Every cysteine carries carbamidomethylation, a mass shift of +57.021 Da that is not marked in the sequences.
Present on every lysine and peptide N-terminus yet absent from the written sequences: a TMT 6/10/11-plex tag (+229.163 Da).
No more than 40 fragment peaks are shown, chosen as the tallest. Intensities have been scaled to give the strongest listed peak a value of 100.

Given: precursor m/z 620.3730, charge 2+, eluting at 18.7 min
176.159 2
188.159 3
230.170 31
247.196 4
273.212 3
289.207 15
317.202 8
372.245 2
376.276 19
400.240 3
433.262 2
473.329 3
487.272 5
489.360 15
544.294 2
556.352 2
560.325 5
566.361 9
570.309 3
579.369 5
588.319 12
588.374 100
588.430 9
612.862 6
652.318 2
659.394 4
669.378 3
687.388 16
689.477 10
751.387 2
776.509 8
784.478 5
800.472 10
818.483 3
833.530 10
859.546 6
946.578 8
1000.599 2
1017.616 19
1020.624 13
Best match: SM(+15.99)STVIK - tentative, 55%; alternatively SM(+15.99)STVLK - tentative, 40%
Precursor neutral mass: 1238.731 Da
Peak assignments for the first candidate:
176.159 2 ?
188.159 3 ?
230.170 31 tag ion
247.196 4 ?
273.212 3 ?
289.207 15 a1
317.202 8 b1
372.245 2 ?
376.276 19 y1
400.240 3 b2-CH4SO
433.262 2 ?
473.329 3 ?
487.272 5 b3-CH4SO
489.360 15 y2
544.294 2 ?
556.352 2 ?
560.325 5 ?
566.361 9 ?
570.309 3 ?
579.369 5 ?
588.319 12 b4-CH4SO
588.374 100 p-CH4SO 2+
588.430 9 y3
612.862 6 ?
652.318 2 b4
659.394 4 ?
669.378 3 ?
687.388 16 b5-CH4SO
689.477 10 y4
751.387 2 b5
776.509 8 y5
784.478 5 ?
800.472 10 b6-CH4SO
818.483 3 ?
833.530 10 ?
859.546 6 y6-CH4SO
946.578 8 ?
1000.599 2 ?
1017.616 19 ?
1020.624 13 ?

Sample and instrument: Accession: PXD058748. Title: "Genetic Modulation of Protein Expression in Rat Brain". The sample was taken from Rattus norvegicus. Sample conditions: material: whole brain. Peptides were produced with trypsin as the protease. Acquisition: HCD on Orbitrap Fusion.